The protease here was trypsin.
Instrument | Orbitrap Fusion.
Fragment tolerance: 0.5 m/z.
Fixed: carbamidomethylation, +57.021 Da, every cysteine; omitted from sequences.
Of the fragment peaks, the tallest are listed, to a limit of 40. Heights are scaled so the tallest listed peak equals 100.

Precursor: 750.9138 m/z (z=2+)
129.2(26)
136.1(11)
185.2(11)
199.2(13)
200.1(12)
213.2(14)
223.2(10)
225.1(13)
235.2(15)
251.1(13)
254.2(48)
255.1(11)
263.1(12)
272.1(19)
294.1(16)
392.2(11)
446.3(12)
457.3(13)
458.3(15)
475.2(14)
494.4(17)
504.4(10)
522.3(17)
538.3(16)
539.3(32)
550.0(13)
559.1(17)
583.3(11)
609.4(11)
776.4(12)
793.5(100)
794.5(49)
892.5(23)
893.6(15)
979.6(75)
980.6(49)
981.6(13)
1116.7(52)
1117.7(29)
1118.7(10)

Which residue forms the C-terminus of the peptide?
It is arginine (R).

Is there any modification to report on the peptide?
No modifications to list.

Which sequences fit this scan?
ASLLHSVPLHSSPR (very high, 99%)

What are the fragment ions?
y4 446.3 | y5 +H 583.3 | y7 +PL 793.5 | y8 +V 892.5 | y9 +S 979.6 | y10 +H 1116.7 | y10^2 559.1 | b5 522.3 | b6 +S 609.4 | y7-NH3 776.4 | y10-H2O^2 550.0 | b5-H2O 504.4 | a5 494.4 | b3-H2O or y2-H2O 254.2 | y2 or b3 272.1 | y7+i 794.5 | y8+i 893.6 | y9+i 980.6 | y10+i 1117.7